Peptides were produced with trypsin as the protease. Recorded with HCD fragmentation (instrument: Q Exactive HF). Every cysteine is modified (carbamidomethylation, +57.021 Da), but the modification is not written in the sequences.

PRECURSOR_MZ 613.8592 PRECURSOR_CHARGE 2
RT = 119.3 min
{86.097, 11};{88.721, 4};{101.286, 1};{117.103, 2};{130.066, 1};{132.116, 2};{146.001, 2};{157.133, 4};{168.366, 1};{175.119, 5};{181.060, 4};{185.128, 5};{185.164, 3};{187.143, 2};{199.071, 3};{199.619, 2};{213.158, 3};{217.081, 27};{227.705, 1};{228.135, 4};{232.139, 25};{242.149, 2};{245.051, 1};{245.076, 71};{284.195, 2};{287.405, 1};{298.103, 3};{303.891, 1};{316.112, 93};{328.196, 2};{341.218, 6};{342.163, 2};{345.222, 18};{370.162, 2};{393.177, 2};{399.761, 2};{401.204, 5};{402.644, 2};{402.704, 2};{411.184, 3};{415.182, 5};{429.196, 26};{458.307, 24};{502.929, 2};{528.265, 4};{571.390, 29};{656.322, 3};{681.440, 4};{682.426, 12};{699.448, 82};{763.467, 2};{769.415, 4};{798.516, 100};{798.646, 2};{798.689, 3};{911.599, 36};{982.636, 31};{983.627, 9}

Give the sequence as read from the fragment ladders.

A neutral mass of 1225.704 Da follows from the precursor at m/z 613.8592 with charge 2+.

y ions read from the C-terminal end; the starting point is water plus a proton (19.018):
y1 175.119: +156.101 = R
y2 232.139: +57.020 = G
y3 345.222: +113.083 = L/I
y4 458.307: +113.085 = L/I
y5 571.390: +113.083 = L/I
y6 699.448: +128.058 = Q
y7 798.516: +99.068 = V
y8 911.599: +113.083 = L/I
y9 982.636: +71.037 = A
Interval from the last y ion to the full peptide (MH+): 244.08 = maybe D + E, or M(+15.99) + P; order not shown

Series: b; read from: N-terminus; start: a proton (1.007):
b2 245.076: +244.069 = maybe D + E, or M(+15.99) + P; order not shown
b3 316.112: +71.036 = A
b4 429.196: +113.084 = L/I
b5 528.265: +99.069 = V
b6 656.322: +128.057 = Q

Reading, N- to C-terminus: <gap 244.069>ALVQLLLGR (unresolved stretches are given as masses). Each L may be isoleucine.

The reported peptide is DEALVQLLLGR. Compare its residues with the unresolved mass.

The gap of 244.069 is DE, calculated 244.070.
The whole peptide comes to 1225.703 Da, against 1225.704 measured.

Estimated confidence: 99%
Assignments: 86.097: immonium L/I | 157.133: int. AL-CO | 175.119: y1 | 185.128: int. AL | 185.164: int. LV-CO | 213.158: int. LV | 217.081: a2 | 228.135: int. VQ | 232.139: y2 | 242.149: int. QL | 245.076: b2 | 284.195: int. ALV | 298.103: b3-H2O | 316.112: b3 | 328.196: y3-NH3 | 341.218: int. LVQ | 345.222: y3 | 399.761: y7++ | 401.204: a4 | 411.184: b4-H2O | 429.196: b4 | 458.307: y4 | 528.265: b5 | 571.390: y5 | 656.322: b6 | 682.426: y6-NH3 | 699.448: y6 | 798.516: y7 | 911.599: y8 | 982.636: y9